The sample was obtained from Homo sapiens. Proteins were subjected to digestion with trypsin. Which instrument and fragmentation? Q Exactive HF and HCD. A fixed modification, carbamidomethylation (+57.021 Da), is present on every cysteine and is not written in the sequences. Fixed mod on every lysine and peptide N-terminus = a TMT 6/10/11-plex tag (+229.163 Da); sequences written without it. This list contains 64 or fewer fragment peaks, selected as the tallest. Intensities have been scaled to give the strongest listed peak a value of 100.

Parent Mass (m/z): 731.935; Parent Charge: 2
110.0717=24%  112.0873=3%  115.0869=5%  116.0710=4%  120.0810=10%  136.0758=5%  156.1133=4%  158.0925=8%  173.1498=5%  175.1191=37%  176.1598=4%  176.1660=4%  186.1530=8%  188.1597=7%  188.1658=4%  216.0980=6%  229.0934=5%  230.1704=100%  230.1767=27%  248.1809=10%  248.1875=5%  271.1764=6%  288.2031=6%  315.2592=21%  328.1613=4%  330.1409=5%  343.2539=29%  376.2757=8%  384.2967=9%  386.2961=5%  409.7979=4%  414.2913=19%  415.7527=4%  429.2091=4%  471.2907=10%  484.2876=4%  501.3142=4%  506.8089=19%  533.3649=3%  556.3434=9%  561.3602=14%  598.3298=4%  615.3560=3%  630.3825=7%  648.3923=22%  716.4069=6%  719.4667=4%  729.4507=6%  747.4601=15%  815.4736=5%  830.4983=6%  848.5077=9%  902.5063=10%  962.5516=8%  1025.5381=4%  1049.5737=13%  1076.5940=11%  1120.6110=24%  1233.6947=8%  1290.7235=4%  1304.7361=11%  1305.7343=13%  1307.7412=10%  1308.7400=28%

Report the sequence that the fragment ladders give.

The precursor ion at m/z 731.935 carries charge 2+, so its neutral mass is 1461.855 Da.

y series read C-terminus first; origin at water plus a proton (19.018):
y1 175.1191: +156.1013 = R
y2 288.2031: +113.0840 = L/I
y4 501.3142: +213.1111 = tentatively G + R, or N + V, order unknown
y5 615.3560: +114.0418 = N
y6 716.4069: +101.0509 = T
y7 815.4736: +99.0667 = V
y8 902.5063: +87.0327 = S
y9 1049.5737: +147.0674 = F
y10 1120.6110: +71.0373 = A
Spacing between the final y ion and MH+: 342.25 = L/I with the terminal +229.16

Here is the b series, read from the N-terminus and starting from a proton (1.007):
b1 343.2539: +342.2466 = L/I with the terminal +229.16
b2 414.2913: +71.0374 = A
b3 561.3602: +147.0689 = F
b4 648.3923: +87.0321 = S
b5 747.4601: +99.0678 = V
b6 848.5077: +101.0476 = T
b7 962.5516: +114.0439 = N
b8 1076.5940: +114.0424 = N
Last b ion to MH+ minus water: 368.26 = a gap that this step does not resolve

Between the cleavages of b 1076.5940 and y 288.2031, by the precursor mass: 99.07 = V

Match = LAFSVTNNVIR, mass (calc.) = 1461.851 Da. The steps do not tell L from I, so the letters chosen there are not shown by the ladders.

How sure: 99%
Peak labels: 175.1191: y1 +R; 288.2031: y2 +I; 501.3142: y4 +NV; 615.3560: y5 +N; 716.4069: y6 +T; 815.4736: y7 +V; 902.5063: y8 +S; 1049.5737: y9 +F; 1120.6110: y10 +A; 343.2539: b1 +L; 414.2913: b2 +A; 561.3602: b3 +F; 648.3923: b4 +S; 747.4601: b5 +V; 848.5077: b6 +T; 962.5516: b7 +N; 1076.5940: b8 +N; 158.0925: y1-NH3; 271.1764: y2-NH3; 484.2876: y4-NH3; 598.3298: y5-NH3; 630.3825: b4-H2O; 729.4507: b5-H2O; 830.4983: b6-H2O; 315.2592: a1; 386.2961: a2; 533.3649: a3; 719.4667: a5; 216.0980: internal TN; 229.0934: internal NN; 328.1613: internal NNV; 330.1409: internal TNN; 429.2091: internal VTNN; 112.0873: imm R-NH3; 120.0810: imm F; 230.1704: whole tag